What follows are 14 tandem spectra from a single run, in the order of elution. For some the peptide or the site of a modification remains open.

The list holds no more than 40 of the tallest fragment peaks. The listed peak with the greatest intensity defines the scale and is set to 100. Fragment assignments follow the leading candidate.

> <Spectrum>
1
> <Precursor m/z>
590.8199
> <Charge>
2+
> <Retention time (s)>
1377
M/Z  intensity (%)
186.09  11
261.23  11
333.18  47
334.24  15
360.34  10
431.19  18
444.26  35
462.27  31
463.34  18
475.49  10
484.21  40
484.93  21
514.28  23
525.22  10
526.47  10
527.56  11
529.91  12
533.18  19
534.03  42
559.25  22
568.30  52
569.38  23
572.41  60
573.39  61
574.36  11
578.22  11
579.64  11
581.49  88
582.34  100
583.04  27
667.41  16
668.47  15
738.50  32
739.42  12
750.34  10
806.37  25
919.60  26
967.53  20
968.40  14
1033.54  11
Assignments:
* 186.09 = a2
* 360.34 = y4
* 431.19 = y5
* 475.49 = b10²⁺ or y10-H2O²⁺
* 484.21 = y10²⁺
* 514.28 = b5
* 534.03 = y11²⁺
* 568.30 = y6
* 569.38 = y6 iso1
* 581.49 = p-H2O²⁺
* 667.41 = y7
* 738.50 = y8
* 739.42 = y8 iso1
* 750.34 = b7
* 967.53 = y10
* 968.40 = y10 iso1
Candidate: NVTQAVHAAGGR - secure, 99%
Mods: none | Elemental formula: C48H81N19O16 | Theoretical neutral mass: 1179.6109 Da | Precursor mass error: +12.2 ppm | Explained intensity: 40% | Measured neutral mass: 1179.625 Da

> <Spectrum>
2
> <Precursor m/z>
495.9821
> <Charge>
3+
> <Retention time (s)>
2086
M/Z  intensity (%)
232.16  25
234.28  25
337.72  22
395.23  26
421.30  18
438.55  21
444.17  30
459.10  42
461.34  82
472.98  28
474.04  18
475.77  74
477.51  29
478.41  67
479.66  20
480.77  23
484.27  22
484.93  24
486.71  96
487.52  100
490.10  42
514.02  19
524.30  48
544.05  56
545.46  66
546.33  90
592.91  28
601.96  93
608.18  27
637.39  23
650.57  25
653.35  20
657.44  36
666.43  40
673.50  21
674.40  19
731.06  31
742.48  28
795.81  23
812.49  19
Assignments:
* 232.16 = y2
* 444.17 = y8²⁺
* 459.10 = y4
* 490.10 = p-H2O³⁺
* 544.05 = y10²⁺
* 546.33 = y5
* 608.18 = y11²⁺
* 657.44 = y12²⁺
* 812.49 = b8
Candidate: ATVKVTLVKSLNGR - secure, 99%
Mods: none | Elemental formula: C65H120N20O19 | Theoretical neutral mass: 1484.9039 Da | Precursor mass error: +13.9 ppm | Explained intensity: 24% | Measured neutral mass: 1484.924 Da

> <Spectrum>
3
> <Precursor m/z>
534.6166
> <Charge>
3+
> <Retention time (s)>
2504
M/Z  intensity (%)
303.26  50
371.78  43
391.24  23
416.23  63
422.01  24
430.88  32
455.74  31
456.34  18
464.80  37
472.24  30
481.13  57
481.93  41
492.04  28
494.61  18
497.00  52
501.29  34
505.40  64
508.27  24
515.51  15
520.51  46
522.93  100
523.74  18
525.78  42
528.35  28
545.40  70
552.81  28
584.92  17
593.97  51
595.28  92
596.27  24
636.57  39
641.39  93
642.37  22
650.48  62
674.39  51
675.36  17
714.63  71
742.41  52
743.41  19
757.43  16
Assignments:
* 303.26 = y2
* 371.78 = b6²⁺
* 391.24 = b7-H2O²⁺
* 416.23 = y3
* 430.88 = y7²⁺
* 464.80 = b8²⁺
* 472.24 = y8-H2O²⁺
* 481.13 = y8²⁺
* 528.35 = b4
* 545.40 = y4
* 584.92 = b10-H2O²⁺
* 593.97 = b10²⁺
* 641.39 = b5
* 642.37 = b5 iso1
* 650.48 = b11²⁺
* 674.39 = y5
* 675.36 = y5 iso1
* 714.63 = b12²⁺
* 742.41 = b6
* 743.41 = b6 iso1
Candidate: REELLTGEEELQR - probable, 95%
Mods: none | Elemental formula: C66H112N20O26 | Theoretical neutral mass: 1600.8057 Da | Precursor mass error: +13.9 ppm | Explained intensity: 54% | Measured neutral mass: 1600.828 Da

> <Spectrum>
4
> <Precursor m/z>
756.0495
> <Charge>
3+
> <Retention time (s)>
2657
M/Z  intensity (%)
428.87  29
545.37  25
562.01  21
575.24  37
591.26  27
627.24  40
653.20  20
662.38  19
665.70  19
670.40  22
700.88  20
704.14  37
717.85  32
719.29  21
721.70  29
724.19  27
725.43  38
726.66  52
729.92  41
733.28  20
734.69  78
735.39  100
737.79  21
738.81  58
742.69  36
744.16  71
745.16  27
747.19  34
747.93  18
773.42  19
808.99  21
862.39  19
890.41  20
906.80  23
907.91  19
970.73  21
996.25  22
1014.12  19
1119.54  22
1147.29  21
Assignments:
* 575.24 = y11²⁺
* 627.24 = b6
* 737.79 = b14²⁺ or y14-H2O²⁺
* 747.19 = y14²⁺
* 906.80 = y17²⁺
* 970.73 = y18²⁺
* 996.25 = b19²⁺
Candidate: INVKGDFNDDIDAGM[Oxidation]KAGIEK - probable, 90%
Mods: oxidation on M15 | Elemental formula: C96H156N26O35S | Theoretical neutral mass: 2265.0947 Da | Precursor mass error: +14.1 ppm | Explained intensity: 16% | Measured neutral mass: 2265.127 Da

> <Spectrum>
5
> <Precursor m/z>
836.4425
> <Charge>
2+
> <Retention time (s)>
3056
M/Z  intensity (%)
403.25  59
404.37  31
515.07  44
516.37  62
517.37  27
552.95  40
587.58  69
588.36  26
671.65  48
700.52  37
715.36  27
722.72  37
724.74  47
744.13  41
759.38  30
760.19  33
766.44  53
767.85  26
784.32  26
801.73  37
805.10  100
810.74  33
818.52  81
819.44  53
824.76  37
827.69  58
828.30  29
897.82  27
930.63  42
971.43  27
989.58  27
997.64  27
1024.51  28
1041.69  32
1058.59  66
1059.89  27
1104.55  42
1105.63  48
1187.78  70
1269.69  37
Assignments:
* 403.25 = y4
* 516.37 = y5
* 517.37 = y5 iso1
* 700.52 = y7
* 827.69 = p-H2O²⁺
* 828.30 = p-NH3²⁺
* 930.63 = y9
* 1058.59 = y10
* 1187.78 = y11
* 1269.69 = b13
Candidate: AVGADAEQTELALAQGK - secure, 99%
Mods: none | Elemental formula: C70H118N20O27 | Theoretical neutral mass: 1670.8475 Da | Precursor mass error: +13.7 ppm | Explained intensity: 29% | Measured neutral mass: 1670.870 Da

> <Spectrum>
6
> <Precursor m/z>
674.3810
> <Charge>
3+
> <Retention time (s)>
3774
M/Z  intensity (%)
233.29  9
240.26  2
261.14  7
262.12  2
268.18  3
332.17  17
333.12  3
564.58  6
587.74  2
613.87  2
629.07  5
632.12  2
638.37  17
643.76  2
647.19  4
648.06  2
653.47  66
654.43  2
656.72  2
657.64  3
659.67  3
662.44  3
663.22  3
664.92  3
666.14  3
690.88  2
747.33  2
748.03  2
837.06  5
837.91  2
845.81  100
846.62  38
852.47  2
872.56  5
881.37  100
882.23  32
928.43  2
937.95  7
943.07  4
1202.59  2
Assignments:
* 233.29 = a2
* 261.14 = b2
* 332.17 = b3
* 638.37 = y11-H2O²⁺
* 845.81 = y15²⁺
* 852.47 = y7
* 881.37 = b16²⁺ or y16²⁺
Candidate: M[Oxidation]IAPVLSEIAKDYEGKLK - probable, 90%
Mods: oxidation on M1 | Elemental formula: C91H153N21O28S | Theoretical neutral mass: 2020.0915 Da | Precursor mass error: +14.7 ppm | Explained intensity: 53% | Measured neutral mass: 2020.121 Da

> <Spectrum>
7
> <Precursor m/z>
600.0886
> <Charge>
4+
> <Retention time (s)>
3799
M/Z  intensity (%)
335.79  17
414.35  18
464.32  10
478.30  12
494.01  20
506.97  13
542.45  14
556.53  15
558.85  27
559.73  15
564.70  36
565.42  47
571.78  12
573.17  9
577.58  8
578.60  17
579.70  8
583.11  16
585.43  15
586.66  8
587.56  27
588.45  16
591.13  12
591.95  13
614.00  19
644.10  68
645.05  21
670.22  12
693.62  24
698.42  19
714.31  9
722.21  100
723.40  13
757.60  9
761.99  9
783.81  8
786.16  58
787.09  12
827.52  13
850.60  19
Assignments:
* 414.35 = b7²⁺
* 478.30 = b9²⁺
* 506.97 = b10²⁺
* 556.53 = b11²⁺
* 573.17 = y5
* 585.43 = b5
* 587.56 = y10²⁺
* 644.10 = y11²⁺
* 693.62 = y12²⁺
* 698.42 = b6
* 722.21 = y13²⁺
* 757.60 = y14²⁺
* 786.16 = y15²⁺
* 827.52 = b7
* 850.60 = y16²⁺
Candidate: IGREEIEGAGVLSREDIVDVLK - secure, 99%
Mods: none | Elemental formula: C103H177N29O36 | Theoretical neutral mass: 2396.2911 Da | Precursor mass error: +14.2 ppm | Explained intensity: 51% | Measured neutral mass: 2396.325 Da

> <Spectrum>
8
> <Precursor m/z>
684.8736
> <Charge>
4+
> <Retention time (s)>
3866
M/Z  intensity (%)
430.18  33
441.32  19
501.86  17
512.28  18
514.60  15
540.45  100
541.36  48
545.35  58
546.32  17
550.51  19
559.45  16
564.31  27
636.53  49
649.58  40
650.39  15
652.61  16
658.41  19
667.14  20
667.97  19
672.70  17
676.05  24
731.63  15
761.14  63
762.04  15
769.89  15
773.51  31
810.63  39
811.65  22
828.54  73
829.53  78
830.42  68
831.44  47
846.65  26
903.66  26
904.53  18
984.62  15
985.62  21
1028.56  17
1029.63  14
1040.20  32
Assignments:
* 430.18 = y4 or b4
* 545.35 = y5
* 546.32 = y5 iso1
* 559.45 = b5 or y11²⁺
* 636.53 = b17³⁺
* 658.41 = y6 or y13²⁺
* 731.63 = b20³⁺
* 761.14 = b13²⁺
* 769.89 = y21³⁺ or b21³⁺
* 773.51 = y7
* 810.63 = b14²⁺
* 903.66 = b16²⁺
* 1028.56 = y10-H2O or a9
* 1040.20 = b19²⁺
Candidate: TSKLEQLKQYTTVVADTGDLDAIAR - secure, 99%
Mods: none | Elemental formula: C118H198N32O42 | Theoretical neutral mass: 2735.4341 Da | Precursor mass error: +11.4 ppm | Explained intensity: 35% | Measured neutral mass: 2735.465 Da

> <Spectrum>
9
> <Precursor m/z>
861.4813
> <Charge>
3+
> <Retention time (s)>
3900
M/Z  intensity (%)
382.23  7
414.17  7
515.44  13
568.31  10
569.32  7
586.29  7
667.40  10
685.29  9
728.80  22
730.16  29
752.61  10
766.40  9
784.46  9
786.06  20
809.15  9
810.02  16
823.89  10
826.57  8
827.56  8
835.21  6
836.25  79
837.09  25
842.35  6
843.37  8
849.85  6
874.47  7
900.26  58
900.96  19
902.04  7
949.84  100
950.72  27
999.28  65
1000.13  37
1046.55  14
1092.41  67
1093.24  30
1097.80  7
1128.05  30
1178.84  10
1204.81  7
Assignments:
* 382.23 = b5-H2O
* 515.44 = y8²⁺
* 568.31 = b6-H2O
* 586.29 = b6
* 667.40 = b7-H2O
* 685.29 = b7
* 728.80 = y18³⁺
* 730.16 = y12²⁺
* 766.40 = b8-H2O
* 784.46 = b8
* 786.06 = y20³⁺
* 836.25 = y14²⁺
* 900.26 = y15²⁺
* 949.84 = y16²⁺
* 999.28 = y17²⁺
* 1092.41 = y18²⁺
* 1097.80 = b20²⁺
* 1128.05 = y19²⁺
Candidate: GVATAWVVKPDNSVELRELETLR - probable, 90%
Mods: none | Elemental formula: C114H188N32O36 | Theoretical neutral mass: 2581.3864 Da | Precursor mass error: +13.8 ppm | Explained intensity: 66% | Measured neutral mass: 2581.422 Da

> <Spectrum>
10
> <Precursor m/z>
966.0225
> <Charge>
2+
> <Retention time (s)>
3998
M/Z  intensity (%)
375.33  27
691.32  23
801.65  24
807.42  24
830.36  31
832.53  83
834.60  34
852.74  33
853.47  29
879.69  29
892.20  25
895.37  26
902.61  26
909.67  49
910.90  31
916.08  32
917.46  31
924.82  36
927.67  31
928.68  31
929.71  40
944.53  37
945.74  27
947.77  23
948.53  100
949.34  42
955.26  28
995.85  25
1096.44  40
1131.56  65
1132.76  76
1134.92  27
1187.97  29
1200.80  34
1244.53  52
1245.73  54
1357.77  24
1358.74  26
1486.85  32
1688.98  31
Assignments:
* 832.53 = y8
* 1131.56 = y11
* 1244.53 = y12
* 1357.77 = y13
* 1358.74 = b13
* 1486.85 = y14
Candidate: MNKAELIDAISTATDLPK - probable, 90%
Mods: none | Elemental formula: C83H143N21O29S | Theoretical neutral mass: 1930.0081 Da | Precursor mass error: +11.6 ppm | Explained intensity: 19% | Measured neutral mass: 1930.030 Da

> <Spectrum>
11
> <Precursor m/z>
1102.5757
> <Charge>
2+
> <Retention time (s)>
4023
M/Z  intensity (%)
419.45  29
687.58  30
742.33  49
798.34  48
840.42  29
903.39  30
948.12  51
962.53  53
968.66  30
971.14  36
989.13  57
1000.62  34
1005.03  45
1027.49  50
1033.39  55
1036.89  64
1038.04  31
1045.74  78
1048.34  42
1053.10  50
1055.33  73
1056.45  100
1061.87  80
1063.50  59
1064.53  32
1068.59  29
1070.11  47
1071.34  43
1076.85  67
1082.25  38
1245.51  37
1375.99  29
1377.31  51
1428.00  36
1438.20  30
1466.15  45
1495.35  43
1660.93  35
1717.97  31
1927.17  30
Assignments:
* 1056.45 = b11
* 1660.93 = b17
Candidate: AM[Oxidation]AVVGVDPSIMGYGPVPATQK - outside chance, 35%; or AMAVVGVDPSIM[Oxidation]GYGPVPATQK - outside chance, 10%
The peaks do not settle the modification site.
Measured neutral mass: 2203.137 Da

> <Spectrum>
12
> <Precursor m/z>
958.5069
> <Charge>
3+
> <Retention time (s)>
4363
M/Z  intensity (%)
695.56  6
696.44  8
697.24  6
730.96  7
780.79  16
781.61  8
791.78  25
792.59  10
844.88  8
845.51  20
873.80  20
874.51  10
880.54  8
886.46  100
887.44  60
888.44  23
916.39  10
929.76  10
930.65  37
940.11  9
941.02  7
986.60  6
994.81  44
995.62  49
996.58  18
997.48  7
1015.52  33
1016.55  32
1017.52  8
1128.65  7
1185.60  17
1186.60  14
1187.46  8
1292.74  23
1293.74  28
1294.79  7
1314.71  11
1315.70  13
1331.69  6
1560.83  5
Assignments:
* 695.56 = b14²⁺
* 696.44 = b7
* 730.96 = b15²⁺
* 780.79 = b16²⁺
* 791.78 = y15²⁺
* 844.88 = b17²⁺
* 873.80 = b18²⁺
* 880.54 = b9
* 886.46 = y8
* 887.44 = y8 iso1
* 940.11 = y18²⁺
* 994.81 = b20²⁺
* 995.62 = b10
* 996.58 = b10 iso1
* 1015.52 = y9
* 1128.65 = y10
* 1185.60 = y11
* 1186.60 = y11 iso1
* 1292.74 = b13
* 1314.71 = y12
Candidate: LGFAVAHAIDPEAPAVEGLEPEATELAR - probable, 90%
Mods: none | Elemental formula: C128H201N33O42 | Theoretical neutral mass: 2872.4607 Da | Precursor mass error: +13.3 ppm | Explained intensity: 65% | Measured neutral mass: 2872.499 Da

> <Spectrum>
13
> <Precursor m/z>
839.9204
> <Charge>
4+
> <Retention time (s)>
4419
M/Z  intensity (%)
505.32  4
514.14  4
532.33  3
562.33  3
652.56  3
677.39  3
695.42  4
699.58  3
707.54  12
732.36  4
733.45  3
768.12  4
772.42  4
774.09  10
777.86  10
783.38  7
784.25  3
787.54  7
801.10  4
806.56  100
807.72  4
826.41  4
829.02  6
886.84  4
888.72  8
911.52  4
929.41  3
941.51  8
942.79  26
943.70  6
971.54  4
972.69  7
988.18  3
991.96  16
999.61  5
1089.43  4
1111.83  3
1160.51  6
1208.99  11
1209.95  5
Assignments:
* 532.33 = b5
* 677.39 = b6-H2O
* 695.42 = b6
* 774.09 = y21³⁺
* 806.56 = y22³⁺
* 826.41 = b7
* 941.51 = b8
* 942.79 = y25³⁺
* 991.96 = y26³⁺
* 1111.83 = y20²⁺
* 1208.99 = y22²⁺
Candidate: SLALFYMDPPPEDAEDFDPDKLPAHGTLVR - probable, 90%
Mods: none | Elemental formula: C152H226N36O48S | Theoretical neutral mass: 3355.6071 Da | Precursor mass error: +13.5 ppm | Explained intensity: 57% | Measured neutral mass: 3355.652 Da

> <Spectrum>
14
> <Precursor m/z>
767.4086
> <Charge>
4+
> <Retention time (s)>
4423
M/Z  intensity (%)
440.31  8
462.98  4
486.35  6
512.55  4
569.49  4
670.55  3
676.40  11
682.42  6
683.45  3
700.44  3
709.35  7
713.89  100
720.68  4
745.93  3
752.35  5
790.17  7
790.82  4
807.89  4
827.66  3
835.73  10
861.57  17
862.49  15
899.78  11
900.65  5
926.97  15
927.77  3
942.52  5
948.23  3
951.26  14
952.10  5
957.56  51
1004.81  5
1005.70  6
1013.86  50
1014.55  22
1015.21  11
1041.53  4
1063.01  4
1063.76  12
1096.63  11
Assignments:
* 486.35 = b5
* 676.40 = y18³⁺
* 700.44 = b7
* 835.73 = y15²⁺
* 861.57 = y23³⁺
* 899.78 = y16²⁺
* 926.97 = y25³⁺
* 942.52 = b9
* 957.56 = y8
* 1013.86 = y18²⁺
* 1041.53 = b10
* 1063.01 = y19²⁺
Candidate: MGTPVTINQVLDQETAQLVAEEMGHKVK - probable, 90%
Mods: none | Elemental formula: C131H220N36O44S2 | Theoretical neutral mass: 3065.5526 Da | Precursor mass error: +17.2 ppm | Explained intensity: 40% | Measured neutral mass: 3065.605 Da

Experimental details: Sample details: organism: Azotobacter chroococcum; strain: NCIMB 8003; material: cells. The digesting enzyme was trypsin. These are CID spectra acquired on Orbitrap Fusion. The fragment scans are low resolution (about ±0.5 m/z).